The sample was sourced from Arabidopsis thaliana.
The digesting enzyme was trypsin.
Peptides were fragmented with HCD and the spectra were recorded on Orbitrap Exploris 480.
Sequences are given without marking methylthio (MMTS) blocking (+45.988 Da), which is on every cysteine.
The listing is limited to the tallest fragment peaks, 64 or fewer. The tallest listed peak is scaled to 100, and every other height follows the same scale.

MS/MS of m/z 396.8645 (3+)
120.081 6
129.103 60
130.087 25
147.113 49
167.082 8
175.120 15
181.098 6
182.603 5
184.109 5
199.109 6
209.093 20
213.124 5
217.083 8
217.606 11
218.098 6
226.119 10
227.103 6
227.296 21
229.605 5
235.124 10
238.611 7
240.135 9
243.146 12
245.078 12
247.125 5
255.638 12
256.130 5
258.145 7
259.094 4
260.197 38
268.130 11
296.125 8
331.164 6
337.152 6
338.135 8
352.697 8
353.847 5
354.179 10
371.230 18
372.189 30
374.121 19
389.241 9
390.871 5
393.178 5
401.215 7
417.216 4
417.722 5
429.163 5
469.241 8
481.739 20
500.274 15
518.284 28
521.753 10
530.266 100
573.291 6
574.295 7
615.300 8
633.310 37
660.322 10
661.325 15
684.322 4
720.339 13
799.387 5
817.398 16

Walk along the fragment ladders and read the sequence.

The 3+ precursor ion, m/z 396.8645, has neutral mass 1187.572 Da.

From a start of water plus a proton (19.018), the y ions read from the C-terminal end:
y1 147.113: +128.095 = K
y2 260.197: +113.084 = L/I
y3 389.241: +129.044 = E
y4 518.284: +129.043 = E
y5 633.310: +115.026 = D
y6 720.339: +87.029 = S
y7 817.398: +97.059 = P
MH+ - last y ion: 371.18 = an unread stretch

Here is the b series, read from the N-terminus and starting from a proton (1.007):
b2 243.146: +242.139 = a gap (could be E + L/I, or K + N, in either order)
b3 372.189: +129.043 = E
b4 469.241: +97.052 = P

Together the steps give [242.139]EPSDEELK, with each open stretch written as its mass. L = Leu or Ile.

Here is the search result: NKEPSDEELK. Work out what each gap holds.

242.139: NK, 242.138 by calculation
Its calculated mass is 1187.567 Da, and the precursor gives 1187.572.

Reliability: almost certain
Peak identities: 129.10 is y1-H2O, 130.09 is y1-NH3, 147.11 is y1, 226.12 is b2-NH3, 235.12 is b4 2+, 243.15 is b2, 260.20 is y2, 354.18 is b3-H2O, 371.23 is y3-H2O, 372.19 is b3, 374.12 is DEE internal, 389.24 is y3, 429.16 is EPSD internal, 469.24 is b4, 500.27 is y4-H2O, 518.28 is y4, 615.30 is y5-H2O, 633.31 is y5, 720.34 is y6, 799.39 is y7-H2O, 817.40 is y7